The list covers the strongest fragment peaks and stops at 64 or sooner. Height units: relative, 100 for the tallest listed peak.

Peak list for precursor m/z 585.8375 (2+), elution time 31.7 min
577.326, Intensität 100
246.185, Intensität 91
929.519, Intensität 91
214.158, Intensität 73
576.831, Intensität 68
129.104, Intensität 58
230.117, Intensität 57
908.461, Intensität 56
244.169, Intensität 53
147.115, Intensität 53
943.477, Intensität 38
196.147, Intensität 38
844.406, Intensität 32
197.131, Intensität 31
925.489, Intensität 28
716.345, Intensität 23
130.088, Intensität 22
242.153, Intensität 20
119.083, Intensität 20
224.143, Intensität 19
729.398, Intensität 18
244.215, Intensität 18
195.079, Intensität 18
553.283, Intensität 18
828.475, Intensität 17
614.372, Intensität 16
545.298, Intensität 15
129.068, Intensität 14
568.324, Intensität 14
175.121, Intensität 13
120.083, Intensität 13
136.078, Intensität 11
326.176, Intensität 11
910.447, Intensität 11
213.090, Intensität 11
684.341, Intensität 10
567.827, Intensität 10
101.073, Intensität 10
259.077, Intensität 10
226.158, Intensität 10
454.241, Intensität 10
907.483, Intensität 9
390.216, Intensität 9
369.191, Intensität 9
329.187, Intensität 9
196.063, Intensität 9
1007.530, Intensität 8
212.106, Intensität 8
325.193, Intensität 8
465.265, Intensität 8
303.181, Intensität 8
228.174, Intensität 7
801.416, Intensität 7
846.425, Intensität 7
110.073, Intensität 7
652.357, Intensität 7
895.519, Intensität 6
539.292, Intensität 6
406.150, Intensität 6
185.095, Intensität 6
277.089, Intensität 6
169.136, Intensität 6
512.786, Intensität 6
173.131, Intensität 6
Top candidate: QITVDRPDVK (confidence 99%)
Precursor mass error: +17.1 ppm | Explained intensity: 59% | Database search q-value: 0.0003 | Protein's organism: Brochothrix thermosphacta | Precursor neutral mass: 1169.660 Da | Residues whose order the peaks leave open: Q1-I2, R6-D8
Peak labels:
- a1, 101.073
- y1-H2O, 129.104
- y1-NH3, 130.088
- y1, 147.115
- int PD-CO, 185.095
- int PD, 213.090
- a2, 214.158
- b2-H2O, 224.143
- y2-H2O, 228.174
- b2, 242.153
- y2, 246.185
- b3-H2O, 325.193
- b3-NH3, 326.176
- int DRP, 369.191
- b8-H2O 2+, 454.241
- y8 2+, 465.265
- b9 2+, 512.786
- b5-H2O, 539.292
- precursor-H2O 2+, 576.831
- precursor-NH3 2+, 577.326
- y5, 614.372
- y6, 729.398
- y7, 828.475
- b8-H2O, 907.483
- b8-NH3, 908.461
- b8, 925.489
- y8, 929.519
- b9-NH3, 1007.530
Further peaks fit a co-eluting peptide: TQVQYYGTGR, charge 2, m/z 586.80; its peaks: y1 175.121, b2 230.117, b3 329.187, y4 390.216, y5 553.283, y6 716.345, y7 844.406, y8 943.477

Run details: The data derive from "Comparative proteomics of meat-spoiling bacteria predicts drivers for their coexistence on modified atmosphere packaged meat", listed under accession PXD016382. Conditions of this sample: material: bacterial cells; medium: meat simulation medium; time: exponential growth phase. Digest: trypsin. Spectra were recorded on Q Exactive HF-X using HCD fragmentation.